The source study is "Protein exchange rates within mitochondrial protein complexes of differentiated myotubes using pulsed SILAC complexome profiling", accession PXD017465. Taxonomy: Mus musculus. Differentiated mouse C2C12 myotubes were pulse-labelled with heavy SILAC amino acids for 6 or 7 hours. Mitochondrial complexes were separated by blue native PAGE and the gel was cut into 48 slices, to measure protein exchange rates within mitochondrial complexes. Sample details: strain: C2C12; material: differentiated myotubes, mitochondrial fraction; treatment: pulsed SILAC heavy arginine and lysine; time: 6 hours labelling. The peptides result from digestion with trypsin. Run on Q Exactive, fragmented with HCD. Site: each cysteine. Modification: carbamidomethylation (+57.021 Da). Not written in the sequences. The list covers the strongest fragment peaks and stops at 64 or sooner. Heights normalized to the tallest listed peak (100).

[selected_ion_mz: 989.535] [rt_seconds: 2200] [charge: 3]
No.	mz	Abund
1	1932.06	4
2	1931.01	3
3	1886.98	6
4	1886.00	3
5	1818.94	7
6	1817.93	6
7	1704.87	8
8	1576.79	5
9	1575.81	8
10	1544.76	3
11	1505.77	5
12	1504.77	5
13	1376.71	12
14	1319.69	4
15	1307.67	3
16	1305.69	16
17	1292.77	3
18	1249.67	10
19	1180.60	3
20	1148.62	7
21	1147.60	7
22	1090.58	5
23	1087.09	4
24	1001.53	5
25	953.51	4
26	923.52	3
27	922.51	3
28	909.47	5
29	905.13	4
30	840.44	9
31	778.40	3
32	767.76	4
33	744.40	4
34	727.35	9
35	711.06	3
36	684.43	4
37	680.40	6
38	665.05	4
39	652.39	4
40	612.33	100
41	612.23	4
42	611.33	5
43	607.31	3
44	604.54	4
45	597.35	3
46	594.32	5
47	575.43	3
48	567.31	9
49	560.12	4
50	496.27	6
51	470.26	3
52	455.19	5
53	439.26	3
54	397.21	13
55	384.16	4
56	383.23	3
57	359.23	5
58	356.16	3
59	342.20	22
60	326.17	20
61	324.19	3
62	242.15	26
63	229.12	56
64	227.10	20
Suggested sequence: DLLQPEVAVALLEAQAGTGHIIDPATSAR(+10) (confidence 99%)
Intensity explained: 73%
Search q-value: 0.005
Protein's organism: Mus musculus
Labelled peaks: 612.33 = y6, 229.12 = b2, 242.15 = int. LQ, 342.20 = b3, 227.10 = int. PE, 326.17 = y3-NH3, 1305.69 = y13, 397.21 = int. PEVA, 1376.71 = y14, 567.31 = b5, 727.35 = y7, 840.44 = y8, 1704.87 = y17, 1575.81 = y16, 1818.94 = y18 M+1, 1147.60 = y11, 496.27 = int. PEVAV, 1817.93 = y18, 1001.53 = y20^2+, 1505.77 = y15 M+1, 1504.77 = y15, 909.47 = y18^2+, 1090.58 = y10, 594.32 = y6-H2O, 1931.01 = y19, 439.26 = int. IIDP, 778.40 = b7-NH3, 324.19 = b3-H2O, 470.26 = b4